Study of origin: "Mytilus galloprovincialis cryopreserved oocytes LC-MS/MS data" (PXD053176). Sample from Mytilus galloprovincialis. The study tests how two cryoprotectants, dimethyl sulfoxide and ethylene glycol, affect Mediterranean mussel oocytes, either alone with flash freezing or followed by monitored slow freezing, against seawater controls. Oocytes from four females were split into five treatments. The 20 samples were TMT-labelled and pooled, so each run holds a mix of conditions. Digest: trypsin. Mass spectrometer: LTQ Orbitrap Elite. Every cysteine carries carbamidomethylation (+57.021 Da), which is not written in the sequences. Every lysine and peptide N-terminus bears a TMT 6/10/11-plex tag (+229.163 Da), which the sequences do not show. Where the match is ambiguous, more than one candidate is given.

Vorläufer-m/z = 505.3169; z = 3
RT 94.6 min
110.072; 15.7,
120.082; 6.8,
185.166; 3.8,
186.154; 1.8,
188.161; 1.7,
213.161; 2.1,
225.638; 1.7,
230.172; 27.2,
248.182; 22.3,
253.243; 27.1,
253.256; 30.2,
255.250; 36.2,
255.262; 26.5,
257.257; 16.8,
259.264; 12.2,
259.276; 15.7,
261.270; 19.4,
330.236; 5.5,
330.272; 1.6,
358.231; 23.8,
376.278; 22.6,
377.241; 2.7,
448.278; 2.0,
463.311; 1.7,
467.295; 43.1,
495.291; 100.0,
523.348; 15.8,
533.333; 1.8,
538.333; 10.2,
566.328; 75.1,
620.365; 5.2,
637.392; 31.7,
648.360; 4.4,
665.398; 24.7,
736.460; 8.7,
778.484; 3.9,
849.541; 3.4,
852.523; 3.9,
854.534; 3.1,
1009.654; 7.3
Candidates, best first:
* QHAVLVNFK 99%
Elemental formula: C65[13C]8H118N16[15N]2O16 | Calculated mass: 1512.9182 Da | Intensity explained: 64% | Backbone bonds with an ion: 8 of 8 | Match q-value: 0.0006 | Neutral mass: 1512.929 Da | Order not shown by the fragments: none
Peak labels: 110.072: H immonium, 120.082: F immonium, 185.166: int(VL-CO), 213.161: int(VL), 230.172: intact tag, 330.236: a1, 358.231: b1, 376.278: y1, 467.295: a2, 495.291: b2, 523.348: y2, 538.333: a3, 566.328: b3, 620.365: y3-NH3, 637.392: y3, 665.398: b4, 736.460: y4, 778.484: b5, 849.541: y5